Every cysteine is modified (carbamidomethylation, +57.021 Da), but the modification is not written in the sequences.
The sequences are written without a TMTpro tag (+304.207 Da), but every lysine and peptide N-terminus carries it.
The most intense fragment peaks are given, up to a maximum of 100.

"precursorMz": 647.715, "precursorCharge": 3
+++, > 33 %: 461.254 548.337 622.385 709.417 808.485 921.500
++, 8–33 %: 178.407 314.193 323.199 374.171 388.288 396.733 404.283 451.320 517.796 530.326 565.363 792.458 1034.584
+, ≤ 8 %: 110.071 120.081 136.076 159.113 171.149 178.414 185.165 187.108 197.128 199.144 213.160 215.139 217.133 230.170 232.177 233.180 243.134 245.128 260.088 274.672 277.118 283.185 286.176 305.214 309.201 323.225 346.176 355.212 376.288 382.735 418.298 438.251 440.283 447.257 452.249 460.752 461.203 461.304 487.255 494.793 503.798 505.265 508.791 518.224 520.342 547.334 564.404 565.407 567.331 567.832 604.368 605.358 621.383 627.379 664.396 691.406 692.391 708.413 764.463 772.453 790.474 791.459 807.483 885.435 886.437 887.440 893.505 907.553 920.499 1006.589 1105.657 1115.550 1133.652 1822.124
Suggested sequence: VGSPFELVVSGNK (0.99)
Elemental formula: C76[13C]14H147N17[15N]4O25
Calculated monoisotopic mass: 1940.1228 Da
Explained intensity: 74%
Bonds covered: 11 of 12
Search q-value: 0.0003
From protein: CD109 antigen (CD109, Q6YHK3)
Assigned peaks:
* 451.320 = y1
* 565.363 = y2
* 283.185 = y2(2+)
* 622.385 = y3
* 709.417 = y4
* 355.212 = y4(2+)
* 808.485 = y5
* 907.553 = y6
* 404.283 = b1
* 461.304 = b2
* 548.337 = b3
* 792.458 = b5
* 921.500 = b6
* 1034.584 = b7
* 1133.652 = b8
* 274.672 = y2-NH3(2+)
* 605.358 = y3-NH3
* 691.406 = y4-H2O
* 692.391 = y4-NH3
* 790.474 = y5-H2O
* 791.459 = y5-NH3
* 530.326 = b3-H2O
* 627.379 = b4-H2O
* 376.288 = a1
* 520.342 = a3
* 764.463 = a5
* 893.505 = a6
* 1006.589 = a7
* 1105.657 = a8
* 159.113 = internal VS-CO
* 171.149 = internal VV-CO
* 185.165 = internal LV-CO
* 187.108 = internal VS
* 199.144 = internal VV
* 213.160 = internal LV
* 215.139 = internal EL-CO
* 217.133 = internal PF-CO
* 243.134 = internal EL
* 245.128 = internal PF
* 277.118 = internal FE
* 286.176 = internal VVS
* 374.171 = internal PFE
* 461.203 = internal SPFE
* 487.255 = internal PFEL
* 120.081 = F immonium
* 305.214 = tag ion

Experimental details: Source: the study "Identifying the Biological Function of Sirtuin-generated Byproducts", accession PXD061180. Sample origin: Homo sapiens. Recorded for this sample: strain: HCT116; material: cell lysate; extract: soluble fraction after 48-58 °C heat gradient; multiplexed treatments: water control, O-acetyl-ADP-ribose, ADP-ribose, nicotinamide, NAD, AMP (1 mM each). Peptides were generated by digestion with trypsin. Mass spectrometer: Orbitrap Fusion Lumos. Fragmentation method: HCD.